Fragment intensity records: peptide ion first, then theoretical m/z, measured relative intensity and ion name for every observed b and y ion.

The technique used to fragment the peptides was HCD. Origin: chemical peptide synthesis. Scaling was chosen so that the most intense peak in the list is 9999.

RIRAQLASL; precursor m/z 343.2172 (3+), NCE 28
(132.102, 4599) y1
(213.650, 200) b3(2+)
(219.134, 1899) y2
(249.169, 200) b4(2+)
(313.198, 4899) b5(2+)
(369.740, 5097) b6(2+)
(405.259, 9999) b7(2+)
(448.775, 9999) b8(2+)
(497.331, 500) b4
(625.389, 300) b5
(738.473, 400) b6
(809.510, 600) b7

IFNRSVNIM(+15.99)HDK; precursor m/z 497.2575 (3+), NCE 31
(147.113, 800) y1
(261.160, 500) b2
(262.140, 900) y2
(266.156, 100) b4(2+)
(309.672, 100) b5(2+)
(330.163, 300) y5(2+)
(387.184, 200) y6(2+)
(399.199, 1300) y3
(416.227, 200) b7(2+)
(480.234, 100) y8(2+)
(531.304, 100) b4
(546.234, 1100) y4
(558.285, 400) y9(2+)
(615.306, 5000) y10(2+)
(618.336, 600) b5
(659.318, 600) y5
(672.330, 200) b11(2+)
(688.841, 9999) y11(2+)
(717.404, 500) b6
(773.361, 800) y6
(831.447, 1300) b7
(944.531, 100) b8
(1115.563, 100) y9

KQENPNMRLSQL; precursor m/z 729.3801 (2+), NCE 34
(132.102, 200) y1
(257.161, 1700) b2
(260.160, 400) y2
(347.193, 300) y3
(386.203, 2099) b3
(479.761, 300) y8(2+)
(499.745, 400) b8(2+)
(500.246, 1000) b4
(556.287, 200) b9(2+)
(597.299, 100) b5
(599.803, 700) b10(2+)
(616.378, 900) y5
(663.833, 1100) b11(2+)
(665.333, 200) y11(2+)
(711.342, 300) b6
(747.418, 900) y6
(842.383, 200) b7
(861.461, 900) y7
(958.514, 9999) y8
(998.484, 200) b8
(1072.557, 4299) y9
(1198.600, 300) b10
(1201.599, 6298) y10
(1329.658, 2500) y11

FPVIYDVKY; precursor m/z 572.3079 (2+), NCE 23
(182.081, 1600) y1
(245.128, 2800) b2
(310.176, 1600) y2
(344.197, 2400) b3
(409.245, 5200) y3
(450.247, 500) y7(2+)
(457.281, 1600) b4
(481.771, 1100) b8(2+)
(498.774, 9999) y8(2+)
(524.271, 600) y4
(620.344, 400) b5
(687.335, 2700) y5
(735.371, 4799) b6
(800.419, 2600) y6
(834.440, 2800) b7
(899.487, 3300) y7
(962.535, 900) b8
(996.540, 900) y8

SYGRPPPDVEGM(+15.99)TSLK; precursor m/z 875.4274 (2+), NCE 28
(147.113, 2500) y1
(260.197, 1250) y2
(347.229, 2500) y3
(448.277, 1250) y4
(464.225, 9999) b4
(652.333, 1250) y6
(870.410, 7499) b8
(880.444, 3750) y8
(1098.521, 2500) b10
(1286.630, 3750) y12

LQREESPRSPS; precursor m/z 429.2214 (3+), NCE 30
(106.050, 600) y1
(203.103, 1000) y2
(242.150, 200) b2
(264.150, 200) b4(2+)
(272.148, 1100) y5(2+)
(290.135, 200) y3
(328.672, 400) b5(2+)
(372.188, 300) b6(2+)
(398.251, 200) b3
(446.236, 500) y4
(498.765, 900) b8(2+)
(522.757, 2800) y9(2+)
(527.294, 300) b4
(542.281, 1400) b9(2+)
(543.289, 4699) y5
(586.786, 9999) y10(2+)
(630.321, 1600) y6
(656.336, 800) b5
(743.368, 600) b6
(759.363, 300) y7
(888.406, 300) y8

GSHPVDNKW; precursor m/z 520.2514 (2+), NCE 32
(205.097, 2300) y1
(282.120, 9999) b3
(333.192, 1700) y2
(379.172, 800) b4
(379.695, 600) y6(2+)
(418.206, 300) b8(2+)
(447.235, 1600) y3
(448.225, 1999) y7(2+)
(478.241, 1800) b5
(562.262, 1300) y4
(593.268, 3501) b6
(661.330, 600) y5
(707.311, 1899) b7
(758.383, 7597) y6
(835.406, 1400) b8

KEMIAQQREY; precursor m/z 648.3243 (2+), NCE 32
(182.081, 100) y1
(258.145, 1200) b2
(389.185, 1400) b3
(467.225, 900) y3
(493.266, 400) b8(2+)
(502.269, 800) b4
(557.787, 700) b9(2+)
(573.307, 400) b5
(595.283, 1600) y4
(701.365, 200) b6
(723.342, 3000) y5
(794.379, 9999) y6
(907.463, 5097) y7
(1038.504, 9501) y8
(1167.546, 6000) y9

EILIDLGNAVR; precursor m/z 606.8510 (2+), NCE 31
(175.119, 500) y1
(243.134, 4499) b2
(274.187, 200) y2
(345.224, 300) y3
(356.218, 2300) b3
(429.246, 200) y8(2+)
(459.267, 500) y4
(469.302, 200) b4
(516.289, 3701) y5
(584.329, 200) b5
(629.373, 3501) y6
(744.400, 9999) y7
(857.484, 5097) y8
(970.568, 4099) y9

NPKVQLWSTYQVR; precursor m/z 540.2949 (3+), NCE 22
(175.119, 741) y1
(274.187, 370) y2
(284.166, 370) b5(2+)
(333.682, 741) y5(2+)
(340.708, 741) b6(2+)
(377.198, 1111) y6(2+)
(402.246, 1111) y3
(433.748, 4443) b7(2+)
(470.238, 1482) y7(2+)
(477.264, 1111) b8(2+)
(565.309, 3332) y4
(567.325, 1482) b5
(666.357, 3703) y5
(680.409, 5927) b6
(753.389, 9999) y6
(866.488, 1111) b7
(939.468, 1482) y7

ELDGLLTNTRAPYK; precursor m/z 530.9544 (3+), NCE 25
(147.113, 200) y1
(243.134, 300) b2
(407.229, 100) y3
(425.233, 500) y7(2+)
(475.756, 3798) y8(2+)
(532.298, 9999) y9(2+)
(588.840, 1300) y10(2+)
(617.351, 3701) y11(2+)
(674.865, 6601) y12(2+)
(731.407, 400) y13(2+)
(849.458, 300) y7
(950.505, 300) y8

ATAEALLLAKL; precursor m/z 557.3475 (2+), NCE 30
(132.102, 1899) y1
(173.092, 9999) b2
(244.129, 600) b3
(260.197, 5898) y2
(331.234, 4499) y3
(373.172, 2600) b4
(444.209, 1600) b5
(444.318, 4499) y4
(491.800, 300) b10(2+)
(557.293, 1899) b6
(557.402, 5000) y5
(670.377, 1800) b7
(670.486, 4199) y6
(741.523, 6801) y7
(783.461, 1000) b8
(854.498, 500) b9
(870.566, 6000) y8
(941.603, 9901) y9
(1042.651, 500) y10

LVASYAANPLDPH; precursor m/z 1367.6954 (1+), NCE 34
(156.077, 2900) y1
(213.160, 700) b2
(253.130, 9999) y2
(284.197, 500) b3
(368.156, 1200) y3
(371.229, 600) b4
(481.241, 200) y4
(534.292, 500) b5
(578.293, 4399) y5
(605.329, 800) b6
(676.366, 700) b7
(692.336, 600) y6
(763.373, 300) y7
(790.409, 600) b8
(834.410, 200) y8
(887.462, 200) b9
(1084.506, 100) y10
(1115.573, 200) b11

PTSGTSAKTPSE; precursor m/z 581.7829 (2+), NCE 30
(148.060, 1666) y1
(199.108, 7577) b2
(235.092, 1061) y2
(286.140, 1363) b3
(332.145, 9999) y3
(343.161, 757) b4
(416.214, 454) b9(2+)
(433.193, 2424) y4
(444.209, 757) b5
(464.740, 1212) b10(2+)
(508.256, 1212) b11(2+)
(531.241, 303) b6
(533.257, 606) y11(2+)
(561.288, 1817) y5
(602.278, 757) b7
(632.325, 1970) y6
(719.357, 2878) y7
(730.373, 1666) b8
(820.405, 1363) y8
(831.421, 3789) b9
(877.426, 2575) y9
(964.458, 8031) y10
(1015.505, 454) b11
(1065.506, 3789) y11